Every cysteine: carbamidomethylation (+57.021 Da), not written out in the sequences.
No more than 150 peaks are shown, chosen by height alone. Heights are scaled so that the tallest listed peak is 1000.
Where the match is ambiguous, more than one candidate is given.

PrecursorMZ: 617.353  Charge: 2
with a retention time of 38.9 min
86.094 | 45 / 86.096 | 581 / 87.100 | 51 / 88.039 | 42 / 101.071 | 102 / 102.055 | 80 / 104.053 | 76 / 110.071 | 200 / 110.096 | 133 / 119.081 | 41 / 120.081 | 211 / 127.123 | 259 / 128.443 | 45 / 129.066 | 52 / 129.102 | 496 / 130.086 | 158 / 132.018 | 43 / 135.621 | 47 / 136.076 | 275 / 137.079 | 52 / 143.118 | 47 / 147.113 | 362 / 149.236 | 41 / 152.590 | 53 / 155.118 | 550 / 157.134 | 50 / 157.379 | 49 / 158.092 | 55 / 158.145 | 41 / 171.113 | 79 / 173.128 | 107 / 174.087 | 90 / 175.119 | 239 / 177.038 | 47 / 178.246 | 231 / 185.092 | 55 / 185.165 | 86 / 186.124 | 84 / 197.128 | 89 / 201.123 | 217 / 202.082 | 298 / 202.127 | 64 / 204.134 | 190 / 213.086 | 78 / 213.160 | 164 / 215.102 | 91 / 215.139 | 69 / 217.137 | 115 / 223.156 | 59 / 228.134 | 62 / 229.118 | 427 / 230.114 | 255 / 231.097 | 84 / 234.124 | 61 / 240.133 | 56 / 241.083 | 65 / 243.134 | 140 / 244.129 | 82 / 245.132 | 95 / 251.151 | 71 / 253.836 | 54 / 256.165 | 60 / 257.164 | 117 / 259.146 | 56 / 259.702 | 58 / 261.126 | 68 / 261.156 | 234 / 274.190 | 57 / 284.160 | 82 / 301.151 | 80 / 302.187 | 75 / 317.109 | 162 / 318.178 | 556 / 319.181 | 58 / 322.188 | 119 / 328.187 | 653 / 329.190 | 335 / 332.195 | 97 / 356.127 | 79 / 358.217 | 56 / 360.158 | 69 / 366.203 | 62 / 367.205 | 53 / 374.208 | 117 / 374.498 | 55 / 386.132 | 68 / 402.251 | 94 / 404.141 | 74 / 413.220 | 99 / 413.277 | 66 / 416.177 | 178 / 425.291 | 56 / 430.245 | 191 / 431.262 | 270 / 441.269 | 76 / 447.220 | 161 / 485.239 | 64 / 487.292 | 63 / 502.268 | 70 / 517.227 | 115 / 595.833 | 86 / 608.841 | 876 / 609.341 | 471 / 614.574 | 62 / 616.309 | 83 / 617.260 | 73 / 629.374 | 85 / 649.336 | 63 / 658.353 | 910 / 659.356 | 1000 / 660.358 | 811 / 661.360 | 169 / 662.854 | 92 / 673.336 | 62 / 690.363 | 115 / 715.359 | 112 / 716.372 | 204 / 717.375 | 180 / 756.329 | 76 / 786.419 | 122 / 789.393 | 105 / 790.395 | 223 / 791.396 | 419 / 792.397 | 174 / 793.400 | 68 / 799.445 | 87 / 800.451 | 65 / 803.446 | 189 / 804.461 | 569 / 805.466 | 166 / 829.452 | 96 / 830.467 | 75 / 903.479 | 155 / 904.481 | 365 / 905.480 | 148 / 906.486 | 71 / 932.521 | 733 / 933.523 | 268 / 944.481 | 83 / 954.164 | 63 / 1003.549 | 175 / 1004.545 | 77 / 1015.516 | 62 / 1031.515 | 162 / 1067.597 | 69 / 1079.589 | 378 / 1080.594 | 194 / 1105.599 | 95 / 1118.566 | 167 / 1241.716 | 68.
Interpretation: [Delta:H(2)C(2)]-KFGAPYLLGGGK
Probability: 0.90
Intensity explained: 39%; Backbone bonds with an ion: 9 of 11
Peak identities: y1 147.11, y2 204.13, y3 261.16, y4 318.18, y5 431.26, y8 804.46, y10 932.52, y11 1079.59, b1 155.12, b2 302.19, b4 430.25, b6 690.36, b7 803.45, y1-H2O 129.10, y1-NH3 130.09, y2-H2O 186.12, y3-NH3 244.13, y4-NH3 301.15, b4-NH3 413.22, b6-NH3 673.34, b7-NH3 786.42, a1 127.12, a2 274.19, a4 402.25, parent-NH3²⁺ 608.84, internal LGG 228.13, internal PYL 374.21, internal PYLL 487.29, immonium L/I 86.10, immonium F 120.08, immonium Y 136.08, immonium L/I 13C 87.10, immonium Y 13C 137.08, y4 13C 319.18, parent-NH3²⁺ 13C 609.34, y8 13C 805.47, y10 13C 933.52, y11 13C 1080.59

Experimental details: Sample: Prevotella intermedia ATCC 25611 = DSM 20706. Sample conditions: strain: ATCC 25611. The digesting enzyme was trypsin. Instrument used: Orbitrap Fusion Lumos.